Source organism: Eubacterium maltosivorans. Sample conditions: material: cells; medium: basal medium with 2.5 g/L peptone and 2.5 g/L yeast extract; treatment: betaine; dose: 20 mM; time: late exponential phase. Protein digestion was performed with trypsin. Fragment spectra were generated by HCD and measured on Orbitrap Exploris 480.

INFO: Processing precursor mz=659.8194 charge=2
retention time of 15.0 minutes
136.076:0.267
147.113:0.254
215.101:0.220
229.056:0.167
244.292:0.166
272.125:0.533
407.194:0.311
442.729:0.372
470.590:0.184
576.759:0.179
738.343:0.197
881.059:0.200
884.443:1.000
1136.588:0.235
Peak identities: 884.443 [y7]; 272.125 [b3]; 442.729 [y7^2+]; 136.076 [Y immonium]; 147.113 [y1]; 215.101 [b2]; 738.343 [int. PSKDFY]
Potential peptides:
* VDGYPSKDFYK (strong)
Chemical formula: C62H87N13O19; Cleavages seen: 4 of 10; Source protein: Ribulokinase (araB, A0A4P9C5G8); Position in protein: 211-221; Observed mass: 1317.624 Da; Order not shown by the fragments: V1-D2, P5-Y10